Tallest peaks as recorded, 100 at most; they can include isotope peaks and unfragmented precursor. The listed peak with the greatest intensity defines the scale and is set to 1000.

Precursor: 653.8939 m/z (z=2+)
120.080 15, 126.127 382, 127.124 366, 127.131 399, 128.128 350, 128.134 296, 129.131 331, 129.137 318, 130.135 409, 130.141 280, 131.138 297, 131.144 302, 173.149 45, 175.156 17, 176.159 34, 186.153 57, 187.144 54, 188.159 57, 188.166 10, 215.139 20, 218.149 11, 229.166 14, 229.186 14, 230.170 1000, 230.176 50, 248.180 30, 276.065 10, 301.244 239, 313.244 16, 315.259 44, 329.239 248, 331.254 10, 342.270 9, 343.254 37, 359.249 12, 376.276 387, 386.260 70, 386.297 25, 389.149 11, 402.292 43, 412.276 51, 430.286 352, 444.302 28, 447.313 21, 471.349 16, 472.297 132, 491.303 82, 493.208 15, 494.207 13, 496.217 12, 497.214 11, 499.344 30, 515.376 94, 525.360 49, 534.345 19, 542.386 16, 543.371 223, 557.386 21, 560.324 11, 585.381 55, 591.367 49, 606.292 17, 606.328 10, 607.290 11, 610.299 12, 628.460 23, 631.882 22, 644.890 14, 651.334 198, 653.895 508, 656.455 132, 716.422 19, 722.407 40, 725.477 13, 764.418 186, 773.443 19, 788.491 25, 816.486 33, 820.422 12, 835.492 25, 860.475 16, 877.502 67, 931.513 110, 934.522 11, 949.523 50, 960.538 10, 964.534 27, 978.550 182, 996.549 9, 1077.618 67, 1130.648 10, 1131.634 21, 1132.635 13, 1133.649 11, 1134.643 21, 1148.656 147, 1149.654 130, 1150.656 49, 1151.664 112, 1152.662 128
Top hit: [TMT6plex]-IEIMGSAK[TMT6plex], strong, 95%
Mods: a TMT 6/10/11-plex tag on the N-terminus and a TMT 6/10/11-plex tag on K8; Monoisotopic mass: 1305.7732 Da; Precursor error: +0.0 ppm; Backbone bonds with an ion: 7 of 7; Source protein: Ryanodine receptor 2 (Ryr2, B0LPN4); Order taken from the database: none
Ions assigned:
230.17: intact tag
653.90: parent++
130.14: reporter
127.13: reporter
376.28: y(1)+
126.13: reporter
127.12: reporter
430.29: y(2)-NH3+
128.13: reporter
129.13: reporter
129.14: reporter
131.14: reporter
131.14: reporter
128.13: reporter
130.14: reporter
472.30: b(2)+
931.51: b(7)+
585.38: b(3)+
591.37: y(4)+
315.26: a(1)+
722.41: y(5)+
343.25: b(1)+
444.30: a(2)+
964.53: y(7)+
835.49: y(6)+
447.31: y(2)+
557.39: a(3)+
773.44: b(5)+
716.42: b(4)+
534.35: y(3)+
860.48: b(6)+
644.89: parent-H2O++
359.25: y(1)-NH3+
Likely interfering peptide: [TMT6plex]-VTILC[Carbamidomethyl]DK[TMT6plex], 2+, precursor 653.89. Ions: y(2)+ 491.30, b(3)+ 543.37, y(3)+ 651.33, b(4)+ 656.46, y(4)+ 764.42, b(5)+ 816.49, y(5)+ 877.50, y(6)+ 978.55

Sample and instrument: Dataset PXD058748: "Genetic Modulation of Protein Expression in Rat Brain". Species: Rattus norvegicus. Recorded for this sample: material: whole brain. The proteins had been digested by trypsin. Setup: Orbitrap Fusion, HCD.